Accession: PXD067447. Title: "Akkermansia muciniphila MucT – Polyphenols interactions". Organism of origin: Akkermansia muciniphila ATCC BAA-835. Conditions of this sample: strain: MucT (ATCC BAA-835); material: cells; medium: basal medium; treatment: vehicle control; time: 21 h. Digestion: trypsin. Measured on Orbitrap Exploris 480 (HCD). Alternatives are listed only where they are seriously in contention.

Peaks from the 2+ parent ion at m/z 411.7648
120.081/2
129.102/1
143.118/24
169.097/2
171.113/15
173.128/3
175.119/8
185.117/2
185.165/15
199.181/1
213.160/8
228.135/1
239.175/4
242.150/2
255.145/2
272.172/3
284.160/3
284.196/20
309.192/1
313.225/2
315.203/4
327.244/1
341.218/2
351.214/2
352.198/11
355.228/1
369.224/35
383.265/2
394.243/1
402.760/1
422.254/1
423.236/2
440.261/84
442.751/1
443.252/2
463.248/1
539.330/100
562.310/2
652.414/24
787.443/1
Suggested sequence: GLIVAPPR [0.99]
Modifications: none; Monoisotopic mass: 821.5123 Da; Mass error: +3.3 ppm; Matched intensity: 91%; Cleavages seen: 6 of 7; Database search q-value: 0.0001; From protein: Transcription termination factor Rho (rho, B2UR37); Organism: Akkermansia muciniphila; Order not fixed by the main ion series: G1-L2
Labelled peaks: 175.119 = y1; 272.172 = y2; 369.224 = y3; 440.261 = y4; 539.330 = y5; 652.414 = y6; 171.113 = b2; 284.196 = b3; 383.265 = b4; 255.145 = y2-NH3; 351.214 = y3-H2O; 352.198 = y3-NH3; 422.254 = y4-H2O; 423.236 = y4-NH3; 143.118 = a2; 402.760 = parent-H2O^2; 169.097 = int AP; 185.165 = int IV-CO; 213.160 = int IV